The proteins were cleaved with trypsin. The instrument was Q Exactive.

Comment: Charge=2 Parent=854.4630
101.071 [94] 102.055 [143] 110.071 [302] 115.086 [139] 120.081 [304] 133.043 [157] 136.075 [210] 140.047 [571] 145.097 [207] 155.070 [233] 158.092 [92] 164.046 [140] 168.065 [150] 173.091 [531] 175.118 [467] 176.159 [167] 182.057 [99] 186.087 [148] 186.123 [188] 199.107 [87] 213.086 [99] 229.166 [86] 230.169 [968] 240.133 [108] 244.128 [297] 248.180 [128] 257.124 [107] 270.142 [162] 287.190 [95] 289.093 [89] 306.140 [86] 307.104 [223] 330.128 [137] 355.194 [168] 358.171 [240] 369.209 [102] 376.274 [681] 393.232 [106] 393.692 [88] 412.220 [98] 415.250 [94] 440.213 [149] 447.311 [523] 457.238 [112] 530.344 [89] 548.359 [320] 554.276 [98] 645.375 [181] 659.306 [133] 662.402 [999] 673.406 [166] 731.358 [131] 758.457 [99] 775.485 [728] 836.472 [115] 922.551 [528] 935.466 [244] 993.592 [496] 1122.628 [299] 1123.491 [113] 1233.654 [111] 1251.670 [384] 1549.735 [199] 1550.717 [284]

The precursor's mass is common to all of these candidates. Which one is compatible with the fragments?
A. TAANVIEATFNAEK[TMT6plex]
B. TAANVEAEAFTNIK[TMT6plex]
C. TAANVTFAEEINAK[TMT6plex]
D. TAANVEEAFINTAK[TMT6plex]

Option D. Compare the matched b and y ions: 6 for A, 8 for B, 7 for C and 13 for D.

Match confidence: confident
Labelled peaks: 102.055 [E immonium], 120.081 [F immonium], 145.097 [a2], 158.092 [int. AN-CO], 173.091 [b2], 186.087 [int. AN], 230.169 [tag ion], 244.128 [b3], 257.124 [int. AAN], 330.128 [int. EEA], 358.171 [b4], 376.274 [y1], 440.213 [b5-NH3], 447.311 [y2], 457.238 [b5], 530.344 [y3-H2O], 548.359 [y3], 645.375 [y4-NH3], 662.402 [y4], 758.457 [y5-NH3], 775.485 [y5], 922.551 [y6], 993.592 [y7], 1122.628 [y8], 1233.654 [y9-H2O], 1251.670 [y9]